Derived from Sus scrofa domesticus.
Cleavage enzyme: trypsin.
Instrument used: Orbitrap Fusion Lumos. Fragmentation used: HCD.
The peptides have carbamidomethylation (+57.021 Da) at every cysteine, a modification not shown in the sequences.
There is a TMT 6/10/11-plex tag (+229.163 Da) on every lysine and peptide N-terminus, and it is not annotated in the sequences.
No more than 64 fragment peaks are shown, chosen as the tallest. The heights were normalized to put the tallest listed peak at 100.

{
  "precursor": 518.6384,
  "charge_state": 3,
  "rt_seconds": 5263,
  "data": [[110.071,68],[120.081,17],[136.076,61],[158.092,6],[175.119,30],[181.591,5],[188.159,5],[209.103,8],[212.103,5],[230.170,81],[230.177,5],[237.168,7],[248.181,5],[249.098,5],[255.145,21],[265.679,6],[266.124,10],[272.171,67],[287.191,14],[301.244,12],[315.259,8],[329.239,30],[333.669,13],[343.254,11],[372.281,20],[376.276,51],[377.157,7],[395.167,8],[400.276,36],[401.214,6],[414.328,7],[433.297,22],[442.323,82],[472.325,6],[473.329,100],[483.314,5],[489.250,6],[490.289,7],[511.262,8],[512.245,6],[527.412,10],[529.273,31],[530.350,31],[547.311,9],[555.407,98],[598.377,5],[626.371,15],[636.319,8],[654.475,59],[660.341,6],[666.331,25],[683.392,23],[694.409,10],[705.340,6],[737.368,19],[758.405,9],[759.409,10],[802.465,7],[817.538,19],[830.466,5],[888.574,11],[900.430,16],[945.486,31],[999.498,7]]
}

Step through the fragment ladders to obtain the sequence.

Neutral mass 1552.893 Da (precursor m/z 518.6384, 3+).

For the y series, read from the C-terminus and start from water plus a proton (19.018):
y1 175.119: +156.101 = R
y2 272.171: +97.052 = P
y3 401.214: +129.043 = E
y4 529.273: +128.059 = Q
y5 666.331: +137.058 = H
y6 737.368: +71.037 = A
y7 900.430: +163.062 = Y
y8 999.498: +99.068 = V
Delta mass, final y ion to intact peptide (MH+): 554.40 = a stretch that the mass alone does not identify

b ladder (N-terminus first), start = proton (1.007):
b1 329.239: +328.232 = V with the terminal +229.16
b2 442.323: +113.084 = L/I
b3 555.407: +113.084 = L/I
b4 654.475: +99.068 = V
b5 817.538: +163.063 = Y
b6 888.574: +71.036 = A

With a calculated mass of 1552.893 Da, VLIVYAHQEPR is the matched peptide. Telling L from I takes more than these masses.

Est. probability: 0.99
Identified fragments: immonium H 110.071 | immonium Y 136.076 | y1-NH3 158.092 | y1 175.119 | int(AH) 209.103 | tag ion 230.170 | y2-NH3 255.145 | int(HQ) 266.124 | y2 272.171 | a1 301.244 | b1 329.239 | y5(2+) 333.669 | int(HQE-H2O) 377.157 | int(HQE) 395.167 | y3 401.214 | a2 414.328 | b2 442.323 | y4-H2O 511.262 | y4-NH3 512.245 | a3 527.412 | y4 529.273 | b3 555.407 | b4 654.475 | y5 666.331 | y6 737.368 | b5 817.538 | b6 888.574 | y7 900.430 | y8 999.498
Probably mixed in: GLPEGFDHPK (3+, m/z 518.96): y1 376.276 | b2 400.276 | y2 473.329 | b4 626.371 | b5 683.392 | b6 830.466 | b7 945.486